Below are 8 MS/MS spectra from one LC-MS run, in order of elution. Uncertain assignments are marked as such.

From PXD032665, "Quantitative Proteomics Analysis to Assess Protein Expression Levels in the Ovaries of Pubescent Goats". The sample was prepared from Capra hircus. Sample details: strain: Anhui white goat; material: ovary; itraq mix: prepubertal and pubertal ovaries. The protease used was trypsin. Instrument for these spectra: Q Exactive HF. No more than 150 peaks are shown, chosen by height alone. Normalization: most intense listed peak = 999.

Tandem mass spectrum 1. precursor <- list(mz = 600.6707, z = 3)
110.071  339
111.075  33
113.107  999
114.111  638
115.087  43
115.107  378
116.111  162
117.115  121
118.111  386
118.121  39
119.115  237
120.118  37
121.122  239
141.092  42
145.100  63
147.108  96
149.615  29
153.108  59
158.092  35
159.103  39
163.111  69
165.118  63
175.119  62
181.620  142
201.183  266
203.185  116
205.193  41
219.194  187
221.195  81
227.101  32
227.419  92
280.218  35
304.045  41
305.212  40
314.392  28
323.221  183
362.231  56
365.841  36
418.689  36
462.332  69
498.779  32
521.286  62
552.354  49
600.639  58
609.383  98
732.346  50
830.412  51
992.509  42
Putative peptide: unidentified

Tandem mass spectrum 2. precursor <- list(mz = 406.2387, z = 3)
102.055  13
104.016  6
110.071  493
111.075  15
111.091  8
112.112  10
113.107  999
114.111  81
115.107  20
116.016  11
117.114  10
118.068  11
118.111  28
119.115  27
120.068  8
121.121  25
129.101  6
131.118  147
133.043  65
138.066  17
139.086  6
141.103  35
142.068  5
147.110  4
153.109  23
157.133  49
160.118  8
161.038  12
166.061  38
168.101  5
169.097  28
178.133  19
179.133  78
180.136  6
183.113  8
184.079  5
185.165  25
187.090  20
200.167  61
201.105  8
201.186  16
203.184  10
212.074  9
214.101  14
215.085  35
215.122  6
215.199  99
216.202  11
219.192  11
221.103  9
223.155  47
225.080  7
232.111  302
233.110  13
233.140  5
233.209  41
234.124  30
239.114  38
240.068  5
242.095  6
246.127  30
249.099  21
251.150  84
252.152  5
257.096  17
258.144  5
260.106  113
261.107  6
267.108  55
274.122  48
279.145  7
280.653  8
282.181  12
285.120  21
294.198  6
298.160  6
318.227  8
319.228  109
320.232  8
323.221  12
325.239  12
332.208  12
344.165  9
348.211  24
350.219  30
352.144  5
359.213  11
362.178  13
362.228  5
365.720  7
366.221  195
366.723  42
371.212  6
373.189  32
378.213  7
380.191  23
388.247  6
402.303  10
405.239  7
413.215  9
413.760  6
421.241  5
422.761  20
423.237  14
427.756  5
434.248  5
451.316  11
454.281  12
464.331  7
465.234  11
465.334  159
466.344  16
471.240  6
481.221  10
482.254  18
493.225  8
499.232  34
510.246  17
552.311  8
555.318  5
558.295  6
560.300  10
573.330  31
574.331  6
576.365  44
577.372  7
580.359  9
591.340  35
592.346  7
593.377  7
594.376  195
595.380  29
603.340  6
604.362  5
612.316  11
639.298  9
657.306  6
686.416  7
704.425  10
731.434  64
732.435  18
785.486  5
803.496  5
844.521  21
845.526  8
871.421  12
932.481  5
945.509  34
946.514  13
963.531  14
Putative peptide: not identified

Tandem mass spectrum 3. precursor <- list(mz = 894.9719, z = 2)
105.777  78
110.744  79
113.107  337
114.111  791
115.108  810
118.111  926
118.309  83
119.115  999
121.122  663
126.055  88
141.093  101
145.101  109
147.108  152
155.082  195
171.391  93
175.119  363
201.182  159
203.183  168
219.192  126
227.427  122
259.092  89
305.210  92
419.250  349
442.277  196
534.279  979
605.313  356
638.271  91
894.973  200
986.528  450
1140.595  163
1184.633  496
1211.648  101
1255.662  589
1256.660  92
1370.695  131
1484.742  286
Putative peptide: (+304.21)-NDAPTPGTSTTPGLR
Probability correct: 0.90
Alternative assignments: nothing close
Order not fixed by the main ion series: P4-T5, P6-T11, P12-L14
Interpreted peaks: 175.119 is y1 | 442.277 is y4 | 986.528 is y10 | 1184.633 is y12 | 1255.662 is y13 | 1370.695 is y14 | 419.250 is b1 | 534.279 is b2 | 605.313 is b3 | 1484.742 is b13-NH3 | 894.973 is precursor²⁺ | 155.082 is PG internal | 305.210 is tag ion | 113.107 is tag reporter | 114.111 is tag reporter | 115.108 is tag reporter | 118.111 is tag reporter | 119.115 is tag reporter | 121.122 is tag reporter | 1256.660 is y13 isotope

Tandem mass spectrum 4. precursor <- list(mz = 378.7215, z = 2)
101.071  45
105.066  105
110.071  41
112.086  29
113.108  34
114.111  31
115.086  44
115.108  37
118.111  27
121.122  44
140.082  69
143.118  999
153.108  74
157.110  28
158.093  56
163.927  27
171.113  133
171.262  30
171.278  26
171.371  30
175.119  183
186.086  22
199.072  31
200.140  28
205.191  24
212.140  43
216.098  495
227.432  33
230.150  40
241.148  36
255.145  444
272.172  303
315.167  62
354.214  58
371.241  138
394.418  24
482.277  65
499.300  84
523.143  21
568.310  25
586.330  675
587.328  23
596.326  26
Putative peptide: no confident match

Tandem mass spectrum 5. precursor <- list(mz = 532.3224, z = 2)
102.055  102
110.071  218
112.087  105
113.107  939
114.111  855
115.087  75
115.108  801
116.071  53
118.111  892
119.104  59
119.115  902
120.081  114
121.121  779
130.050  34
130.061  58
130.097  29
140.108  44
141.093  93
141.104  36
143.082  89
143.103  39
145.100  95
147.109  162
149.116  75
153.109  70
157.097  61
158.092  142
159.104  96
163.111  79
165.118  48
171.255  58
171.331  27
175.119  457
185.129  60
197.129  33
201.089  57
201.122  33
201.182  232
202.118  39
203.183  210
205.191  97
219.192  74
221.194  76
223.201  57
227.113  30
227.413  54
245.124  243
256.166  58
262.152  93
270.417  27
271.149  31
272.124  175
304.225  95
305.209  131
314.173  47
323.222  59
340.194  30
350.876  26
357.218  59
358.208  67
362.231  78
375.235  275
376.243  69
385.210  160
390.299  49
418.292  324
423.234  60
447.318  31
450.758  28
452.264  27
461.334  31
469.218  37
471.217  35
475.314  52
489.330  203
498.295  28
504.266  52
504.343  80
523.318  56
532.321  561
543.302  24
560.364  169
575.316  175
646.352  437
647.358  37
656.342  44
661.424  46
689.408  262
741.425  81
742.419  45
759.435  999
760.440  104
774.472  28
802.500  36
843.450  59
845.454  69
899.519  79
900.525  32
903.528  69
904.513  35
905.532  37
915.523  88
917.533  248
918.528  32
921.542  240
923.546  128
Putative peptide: (+304.21)-LAAEISR
Probability correct: 0.65
Alternative assignments: nothing close
Interpreted peaks: 175.119 is y1 | 262.152 is y2 | 375.235 is y3 | 575.316 is y5 | 646.352 is y6 | 418.292 is b1 | 489.330 is b2 | 560.364 is b3 | 689.408 is b4 | 802.500 is b5 | 158.092 is y1-NH3 | 245.124 is y2-NH3 | 357.218 is y3-H2O | 358.208 is y3-NH3 | 390.299 is a1 | 461.334 is a2 | 523.318 is precursor-H2O²⁺ | 532.321 is precursor²⁺ | 272.124 is AAE internal | 314.173 is AEI internal | 385.210 is AAEI internal | 102.055 is immonium E | 112.087 is immonium R-NH3 | 113.107 is tag reporter | 114.111 is tag reporter | 115.108 is tag reporter | 118.111 is tag reporter | 119.104 is tag reporter | 119.115 is tag reporter | 121.121 is tag reporter | 647.358 is y6 isotope

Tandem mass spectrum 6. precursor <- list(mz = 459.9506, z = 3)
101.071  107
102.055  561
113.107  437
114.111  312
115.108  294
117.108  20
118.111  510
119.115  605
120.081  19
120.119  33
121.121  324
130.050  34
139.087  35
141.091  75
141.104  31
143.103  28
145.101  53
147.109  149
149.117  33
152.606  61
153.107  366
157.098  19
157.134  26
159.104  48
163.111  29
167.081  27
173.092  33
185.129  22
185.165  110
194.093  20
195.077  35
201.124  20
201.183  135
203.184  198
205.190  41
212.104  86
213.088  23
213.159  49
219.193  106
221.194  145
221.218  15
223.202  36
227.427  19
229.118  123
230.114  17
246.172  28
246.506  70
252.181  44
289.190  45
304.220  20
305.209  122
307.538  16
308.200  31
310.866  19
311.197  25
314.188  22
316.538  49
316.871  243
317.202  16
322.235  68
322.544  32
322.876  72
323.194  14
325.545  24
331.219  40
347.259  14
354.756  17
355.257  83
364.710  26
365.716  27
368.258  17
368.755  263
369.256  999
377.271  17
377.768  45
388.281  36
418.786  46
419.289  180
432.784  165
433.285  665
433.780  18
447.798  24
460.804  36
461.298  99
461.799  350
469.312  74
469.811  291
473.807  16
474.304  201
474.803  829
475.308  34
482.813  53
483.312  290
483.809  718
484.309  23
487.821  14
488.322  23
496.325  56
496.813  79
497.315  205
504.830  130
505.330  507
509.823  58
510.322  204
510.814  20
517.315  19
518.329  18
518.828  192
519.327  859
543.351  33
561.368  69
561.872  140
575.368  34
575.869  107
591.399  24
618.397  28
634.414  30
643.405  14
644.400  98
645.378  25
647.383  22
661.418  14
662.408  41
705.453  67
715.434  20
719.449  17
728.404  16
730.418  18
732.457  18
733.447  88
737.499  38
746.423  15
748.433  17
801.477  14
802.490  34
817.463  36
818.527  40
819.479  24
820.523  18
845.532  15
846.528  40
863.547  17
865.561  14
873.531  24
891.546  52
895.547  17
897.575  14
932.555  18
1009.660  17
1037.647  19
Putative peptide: unidentified

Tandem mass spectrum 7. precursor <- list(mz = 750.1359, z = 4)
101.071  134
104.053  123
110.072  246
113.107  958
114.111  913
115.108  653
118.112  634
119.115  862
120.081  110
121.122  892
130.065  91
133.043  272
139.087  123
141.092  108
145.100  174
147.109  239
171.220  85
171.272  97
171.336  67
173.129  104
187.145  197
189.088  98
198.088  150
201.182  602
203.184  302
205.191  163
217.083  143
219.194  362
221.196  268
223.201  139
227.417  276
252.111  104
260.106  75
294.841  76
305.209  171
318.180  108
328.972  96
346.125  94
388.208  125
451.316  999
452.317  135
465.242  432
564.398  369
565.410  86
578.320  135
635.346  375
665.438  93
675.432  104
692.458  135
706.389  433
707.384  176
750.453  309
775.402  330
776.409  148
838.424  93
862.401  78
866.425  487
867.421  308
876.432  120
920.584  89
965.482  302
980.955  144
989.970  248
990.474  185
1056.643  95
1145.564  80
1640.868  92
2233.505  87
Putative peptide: (+304.21)-C(+57.02)LGAC(+57.02)VISEEMMQQHNIQLK(+304.21)
Probability correct: 0.99
Alternative assignments: nothing close
Order not fixed by the main ion series: C5-V6, I7-Q14, H15-I17
Interpreted peaks: 451.316 is y1 | 564.398 is y2 | 692.458 is y3 | 1056.643 is y6 | 465.242 is b1 | 578.320 is b2 | 635.346 is b3 | 706.389 is b4 | 965.482 is b6 | 675.432 is y3-NH3 | 346.125 is SEE internal | 101.071 is immonium Q | 104.053 is immonium M | 110.072 is immonium H | 133.043 is immonium C(cam) | 305.209 is tag ion | 113.107 is tag reporter | 114.111 is tag reporter | 115.108 is tag reporter | 118.112 is tag reporter | 119.115 is tag reporter | 121.122 is tag reporter | 452.317 is y1 isotope

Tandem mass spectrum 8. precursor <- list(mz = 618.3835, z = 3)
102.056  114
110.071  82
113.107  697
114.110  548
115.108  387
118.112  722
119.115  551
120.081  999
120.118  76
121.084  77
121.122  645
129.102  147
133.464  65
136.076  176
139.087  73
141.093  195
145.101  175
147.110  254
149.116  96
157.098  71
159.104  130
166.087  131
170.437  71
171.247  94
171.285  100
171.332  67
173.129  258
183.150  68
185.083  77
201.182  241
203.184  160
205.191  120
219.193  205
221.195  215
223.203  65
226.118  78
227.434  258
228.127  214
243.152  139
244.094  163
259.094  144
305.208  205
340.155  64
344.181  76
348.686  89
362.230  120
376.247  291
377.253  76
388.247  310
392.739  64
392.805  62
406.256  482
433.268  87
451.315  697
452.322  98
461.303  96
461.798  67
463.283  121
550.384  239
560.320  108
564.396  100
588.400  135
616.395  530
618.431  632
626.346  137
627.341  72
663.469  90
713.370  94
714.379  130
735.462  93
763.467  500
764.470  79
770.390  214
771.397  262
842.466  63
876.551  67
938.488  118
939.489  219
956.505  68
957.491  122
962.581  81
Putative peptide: (+304.21)-TPIFLNEALVK(+304.21)
Probability correct: 0.90
Alternative assignments: nothing close
Order not fixed by the main ion series: P2-I3, N6-A8
Interpreted peaks: 451.315 is y1 | 550.384 is y2 | 663.469 is y3 | 406.256 is b1 | 616.395 is b3 | 763.467 is b4 | 876.551 is b5 | 588.400 is a3 | 714.379 is PIFLNE internal | 102.056 is immonium E | 113.107 is tag reporter | 114.110 is tag reporter | 115.108 is tag reporter | 118.112 is tag reporter | 119.115 is tag reporter | 120.118 is tag reporter | 121.122 is tag reporter | 452.322 is y1 isotope | 764.470 is b4 isotope